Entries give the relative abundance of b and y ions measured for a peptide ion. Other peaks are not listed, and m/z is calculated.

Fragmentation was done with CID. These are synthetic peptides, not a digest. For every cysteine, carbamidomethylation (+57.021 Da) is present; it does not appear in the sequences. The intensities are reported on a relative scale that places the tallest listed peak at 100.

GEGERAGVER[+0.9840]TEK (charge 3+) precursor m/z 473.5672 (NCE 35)
147.113 1 y1
187.071 13 b2
329.151 21 b7++
332.169 2 y5++
377.203 3 y3
378.685 7 b8++
381.703 3 y6++
443.207 5 b9++
521.749 2 b10++
523.783 4 y9++
529.237 1 b5
534.288 3 y4
572.273 2 b11++
588.304 5 y10++
600.274 1 b6
616.815 100 y11++
636.794 10 b12++
657.295 2 b7
663.331 7 y5
756.363 2 b8
762.399 5 y6

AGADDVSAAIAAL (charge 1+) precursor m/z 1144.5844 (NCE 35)
430.157 4 b5
458.297 1 y5
616.366 5 y7
687.294 6 b8
758.332 23 b9
830.462 2 y9
871.416 50 b10
942.453 59 b11
1013.490 100 b12
1016.526 3 y11
1073.547 1 y12

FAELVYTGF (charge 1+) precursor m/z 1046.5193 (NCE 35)
324.155 3 y3
348.155 9 b3
461.239 20 b4
487.219 16 y4
560.308 73 b5
586.287 10 y5
699.371 8 y6
723.371 64 b6
824.419 74 b7
828.414 6 y7
881.440 100 b8
899.451 14 y8

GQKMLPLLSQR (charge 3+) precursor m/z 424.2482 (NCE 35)
175.119 2 y1
186.087 3 b2
195.608 3 y3++
252.150 23 y4++
279.657 4 b5++
303.178 10 y2
314.182 8 b3
328.183 28 b6++
357.219 47 y6++
384.725 65 b7++
390.210 100 y3
413.761 2 y7++
441.267 71 b8++
445.223 1 b4
479.281 1 y8++
484.784 19 b9++
503.294 79 y4
543.329 16 y9++
548.813 2 b10++
558.307 30 b5
616.378 9 y5
655.360 2 b6
713.430 5 y6
768.444 19 b7
881.528 1 b8

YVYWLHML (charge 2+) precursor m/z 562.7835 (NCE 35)
263.139 30 b2
400.201 22 y3
426.202 8 b3
431.716 10 b6++
481.252 2 y7++
497.236 3 b7++
513.285 11 y4
612.282 4 b4
699.365 18 y5
725.366 4 b5
862.425 100 b6
961.496 2 y7

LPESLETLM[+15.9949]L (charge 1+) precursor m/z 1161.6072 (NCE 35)
340.187 1 b3
392.221 2 y3
427.219 7 b4
493.269 4 y4
540.303 8 b5
622.312 6 y5
669.345 42 b6
735.396 7 y6
770.393 47 b7
822.428 5 y7
883.477 100 b8
951.470 3 y8
1030.513 74 b9
1048.523 21 y9

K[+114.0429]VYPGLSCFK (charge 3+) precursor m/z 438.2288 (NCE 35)
147.113 4 y1
171.610 2 b2++
227.610 5 y3++
253.142 5 b3++
271.126 25 y4++
294.181 9 y2
301.668 7 b4++
327.668 26 y5++
330.179 16 b5++
342.214 29 b2
356.178 6 y6++
386.721 71 b6++
404.705 51 y7++
430.237 40 b7++
454.212 14 y3
486.236 12 y8++
505.277 53 b3
510.253 6 b8++
535.771 15 y9++
541.244 100 y4
583.787 10 b9++
602.330 2 b4
654.328 10 y5
659.351 54 b5
711.349 5 y6
772.435 7 b6
808.402 7 y7

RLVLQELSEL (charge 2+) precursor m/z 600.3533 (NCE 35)
261.145 10 y2
270.192 2 b2
348.177 19 y3
369.261 12 b3
370.227 5 b6++
426.769 32 b7++
461.261 31 y4
470.285 21 b8++
482.345 18 b4
534.806 100 b9++
590.303 29 y5
610.404 24 b5
718.362 13 y6
739.446 26 b6
831.446 10 y7
852.530 70 b7
930.514 2 y8
939.562 47 b8
1068.605 33 b9

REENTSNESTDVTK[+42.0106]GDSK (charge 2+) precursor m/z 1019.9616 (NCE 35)
349.172 1 y3
406.193 14 y4
415.194 7 b3
529.237 4 b4
540.264 2 y10++
576.299 15 y5
630.284 4 b5
661.807 1 y12++
677.346 33 y6
717.316 7 b6
732.316 3 b13++
776.415 54 y7
817.369 2 b14++
831.359 11 b7
877.390 1 y16++
891.442 14 y8
903.393 7 b16++
941.911 2 y17++
960.402 37 b8
992.490 15 y9
1047.434 9 b9
1079.521 23 y10
1148.481 12 b10
1208.564 4 y11
1263.508 100 b11
1322.607 4 y12
1362.577 49 b12
1409.639 6 y13
1463.625 17 b13
1510.687 2 y14
1624.730 4 y15
1633.730 19 b14
1690.751 7 b15
1753.772 2 y16
1805.778 46 b16
1892.810 3 b17

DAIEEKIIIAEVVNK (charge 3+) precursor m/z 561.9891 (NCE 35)
187.071 3 b2
261.156 25 y2
294.671 3 y5++
300.155 5 b3
330.190 8 y6++
343.671 2 b6++
360.224 23 y3
386.732 25 y7++
400.213 6 b7++
429.198 6 b4
443.274 19 y8++
456.755 45 b8++
459.293 26 y4
499.816 65 y9++
513.297 60 b9++
548.816 44 b10++
588.335 57 y5
613.337 15 b11++
628.385 2 y11++
659.372 100 y6
662.872 16 b12++
686.336 6 b6
692.906 4 y12++
712.406 23 b13++
749.448 6 y13++
769.427 28 b14++
772.456 51 y7
784.967 7 y14++
799.420 16 b7
885.540 3 y8
912.504 38 b8
1025.588 6 b9

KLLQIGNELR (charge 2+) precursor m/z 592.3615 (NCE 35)
175.119 8 y1
242.186 15 b2
288.203 70 y2
327.221 3 b6++
355.270 19 b3
415.230 2 y7++
417.246 4 y3
448.764 5 b8++
471.772 3 y8++
483.329 5 b4
505.306 3 b9++
528.314 10 y9++
531.289 12 y4
588.310 11 y5
596.413 3 b5
653.434 3 b6
701.394 82 y6
767.477 3 b7
829.453 74 y7
896.520 41 b8
942.537 100 y8
1009.604 9 b9
1055.621 67 y9

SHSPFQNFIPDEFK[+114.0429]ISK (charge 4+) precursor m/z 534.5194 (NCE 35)
225.098 3 b2
234.145 6 y2
246.150 1 y5+++
278.629 10 b5++
312.130 4 b3
327.506 1 y7+++
342.659 61 b6++
347.229 5 y3
359.857 5 y8+++
368.721 14 y5++
397.552 4 y9+++
399.680 20 b7++
409.183 6 b4
433.243 4 y6++
446.575 5 y10+++
473.214 43 b8++
484.589 22 y11+++
490.756 4 y7++
527.275 3 y12+++
539.282 25 y8++
556.251 34 b5
589.367 5 y4
595.824 86 y9++
596.950 58 b14+++
608.649 2 y14+++
635.796 2 b11++
637.660 4 y15+++
663.655 1 b16+++
669.359 40 y10++
684.310 9 b6
700.318 4 b12++
726.380 100 y11++
736.435 5 y5
773.852 8 b13++
790.409 16 y12++
798.353 8 b7
865.478 6 y6
945.421 8 b8
980.505 5 y7
1058.505 2 b9
1077.557 23 y8
1190.642 1 y9